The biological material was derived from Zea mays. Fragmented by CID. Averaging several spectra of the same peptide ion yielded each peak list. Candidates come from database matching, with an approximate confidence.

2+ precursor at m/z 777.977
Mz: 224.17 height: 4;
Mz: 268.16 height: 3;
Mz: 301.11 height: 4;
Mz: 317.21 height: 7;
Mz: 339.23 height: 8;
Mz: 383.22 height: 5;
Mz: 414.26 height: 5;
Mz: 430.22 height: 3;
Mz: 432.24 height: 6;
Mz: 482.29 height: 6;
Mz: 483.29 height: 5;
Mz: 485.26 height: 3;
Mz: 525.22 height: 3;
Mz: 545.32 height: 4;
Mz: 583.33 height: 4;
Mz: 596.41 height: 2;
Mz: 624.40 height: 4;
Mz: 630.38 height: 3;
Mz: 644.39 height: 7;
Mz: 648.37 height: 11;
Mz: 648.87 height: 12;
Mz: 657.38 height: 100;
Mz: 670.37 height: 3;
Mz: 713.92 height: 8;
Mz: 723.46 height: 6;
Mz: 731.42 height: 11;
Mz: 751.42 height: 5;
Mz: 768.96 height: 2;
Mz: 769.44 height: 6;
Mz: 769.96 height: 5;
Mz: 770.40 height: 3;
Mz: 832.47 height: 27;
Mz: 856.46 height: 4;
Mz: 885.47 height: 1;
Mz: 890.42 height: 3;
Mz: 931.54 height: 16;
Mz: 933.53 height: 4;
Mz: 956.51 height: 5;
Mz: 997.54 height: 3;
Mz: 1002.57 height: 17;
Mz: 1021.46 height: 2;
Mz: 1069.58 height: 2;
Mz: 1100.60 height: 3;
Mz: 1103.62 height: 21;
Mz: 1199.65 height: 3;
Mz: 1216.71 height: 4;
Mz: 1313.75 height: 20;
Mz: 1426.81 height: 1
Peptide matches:
* KIPLTAVTSVIDGLK	confident, 99%
Molecular formula: C71H127N17O21
Explained intensity: 83%
Bond coverage: 13 of 14
Order not shown by the fragments: L14-K15
Labelled peaks: {"657.38": "y(13)++", "832.47": "y(8)", "1103.62": "y(11)", "1313.75": "y(13)", "1002.57": "y(10)", "931.54": "y(9)", "648.87": "y(13)-NH3++", "648.37": "b(13)++", "731.42": "y(7)", "339.23": "b(3)", "713.92": "y(14)++", "644.39": "y(6)", "317.21": "y(3)", "769.44": "prec-NH3++", "432.24": "y(4)", "482.29": "internal-PLTAV", "723.46": "b(7)", "383.22": "internal-PLTA", "769.96": "prec-NH3++ 13C", "624.40": "b(6)", "545.32": "y(5)", "583.33": "internal-PLTAVT", "1216.71": "y(12)", "224.17": "b(2)-H2O", "1199.65": "y(12)-NH3", "768.96": "prec-H2O++", "596.41": "a(6)", "1426.81": "y(14)"}